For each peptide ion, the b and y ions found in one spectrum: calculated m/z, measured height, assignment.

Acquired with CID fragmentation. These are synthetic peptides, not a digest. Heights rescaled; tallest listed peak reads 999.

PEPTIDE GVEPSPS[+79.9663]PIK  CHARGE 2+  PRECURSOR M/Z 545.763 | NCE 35
- 805.386 : 999 y7
- 467.718 : 280 y8++
- 517.252 : 240 y9++
- 286.140 : 180 b3
- 403.196 : 130 y7++
- 621.301 : 60 y5
- 934.428 : 60 y8
- 157.097 : 40 b2
- 470.225 : 40 b5
- 524.248 : 40 y4
- 260.197 : 30 y2
- 708.333 : 30 y6
- 944.412 : 30 b9
- 354.670 : 20 y6++
- 357.250 : 20 y3
- 311.154 : 10 y5++

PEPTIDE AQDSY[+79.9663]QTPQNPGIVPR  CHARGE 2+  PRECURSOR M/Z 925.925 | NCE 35
- 977.553 : 999 y9
- 638.398 : 819 y6
- 1213.452 : 340 b10
- 874.298 : 320 b7
- 1579.679 : 280 b14
- 1480.610 : 270 b13
- 1078.600 : 240 y10
- 371.240 : 220 y3
- 752.441 : 160 y7
- 1206.659 : 90 y11
- 272.172 : 80 y2
- 773.250 : 80 b6
- 1099.409 : 70 b9
- 541.346 : 40 y5
- 645.192 : 40 b5
- 768.864 : 40 y13++
- 826.377 : 30 y14++
- 880.500 : 30 y8
- 484.324 : 20 y4
- 890.407 : 20 y15++
- 1449.689 : 20 y12
- 1536.721 : 20 y13
- 315.130 : 10 b3
- 402.162 : 10 b4
- 1310.505 : 10 b11
- 1367.526 : 10 b12
- 1651.748 : 10 y14

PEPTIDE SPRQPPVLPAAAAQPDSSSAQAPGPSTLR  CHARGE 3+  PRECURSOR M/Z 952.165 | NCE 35
- 1064.543 : 999 b22++
- 727.410 : 809 y7
- 735.863 : 609 y15++
- 692.888 : 549 b14++
- 1470.718 : 500 y15
- 628.859 : 270 b13++
- 875.510 : 260 b8
- 798.447 : 240 y8
- 593.341 : 220 b12++
- 1384.770 : 220 b14
- 1029.024 : 190 b21++
- 799.892 : 170 y16++
- 990.493 : 120 y21++
- 926.505 : 110 y9
- 885.960 : 100 b18++
- 929.476 : 100 b19++
- 557.822 : 90 b11++
- 630.357 : 80 y6
- 997.543 : 80 y10
- 1084.575 : 80 y11
- 1256.711 : 70 b13
- 762.426 : 60 b7
- 842.444 : 60 b17++
- 1047.035 : 60 y22++
- 1258.639 : 60 y13
- 1141.580 : 50 b24++
- 1171.607 : 50 y12
- 1185.674 : 50 b12
- 1257.651 : 50 y26++
- 1598.777 : 50 y16
- 573.336 : 40 y5
- 835.411 : 40 y17++
- 1114.637 : 40 b11
- 1193.622 : 40 y25++
- 1340.688 : 40 b28++
- 469.252 : 30 b4
- 964.995 : 30 b20++
- 1043.600 : 30 b10
- 1113.069 : 30 b23++
- 522.303 : 20 b10++
- 741.415 : 20 b15++
- 870.929 : 20 y18++
- 906.448 : 20 y19++
- 1233.622 : 20 b26++
- 1284.146 : 20 b27++
- 1373.666 : 20 y14
- 486.785 : 10 b9++
- 586.307 : 10 y12++
- 972.562 : 10 b9
- 1669.814 : 10 y17